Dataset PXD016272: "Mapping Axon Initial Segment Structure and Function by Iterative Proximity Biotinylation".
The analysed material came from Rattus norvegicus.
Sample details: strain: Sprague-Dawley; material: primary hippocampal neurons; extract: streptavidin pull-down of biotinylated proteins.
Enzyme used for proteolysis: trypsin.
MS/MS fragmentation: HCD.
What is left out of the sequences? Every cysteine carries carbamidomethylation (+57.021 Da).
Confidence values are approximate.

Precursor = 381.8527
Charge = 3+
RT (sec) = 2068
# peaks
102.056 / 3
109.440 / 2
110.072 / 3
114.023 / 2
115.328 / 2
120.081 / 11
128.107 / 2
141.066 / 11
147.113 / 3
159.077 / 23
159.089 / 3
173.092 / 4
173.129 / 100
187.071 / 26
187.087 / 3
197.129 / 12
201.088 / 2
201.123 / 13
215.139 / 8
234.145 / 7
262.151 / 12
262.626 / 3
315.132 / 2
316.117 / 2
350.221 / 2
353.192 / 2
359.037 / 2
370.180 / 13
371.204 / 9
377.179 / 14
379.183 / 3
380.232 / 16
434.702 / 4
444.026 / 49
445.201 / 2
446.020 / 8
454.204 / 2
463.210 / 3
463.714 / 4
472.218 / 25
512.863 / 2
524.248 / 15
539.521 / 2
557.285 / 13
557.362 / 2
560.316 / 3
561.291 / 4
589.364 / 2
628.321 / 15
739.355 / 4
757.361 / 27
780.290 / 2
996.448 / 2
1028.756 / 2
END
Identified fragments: imm E at 102.056 | imm H at 110.072 | y1+ at 147.113 | internal GE-CO at 159.077 | imm W at 159.089 | internal EA-CO at 173.092 | a2+ at 173.129 | internal GE at 187.071 | internal EA at 201.088 | b2+ at 201.123 | y2+ at 234.145 | internal GEE at 316.117 | y3-H2O+ at 353.192 | y6-H2O++ at 370.180 | y3+ at 371.204 | y6++ at 379.183 | y7-H2O++ at 434.702 | y8-H2O++ at 463.210 | y8++ at 472.218 | y4+ at 557.285 | y5+ at 628.321 | y6-H2O+ at 739.355 | y6+ at 757.361
Rank 1: SLGEEAWHSK (prob. 99%)
PTMs: none
Elemental formula: C50H74N14O17
Theoretical neutral mass: 1142.5356 Da
Cleavages seen: 7 of 9
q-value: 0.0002
Observed mass: 1142.536 Da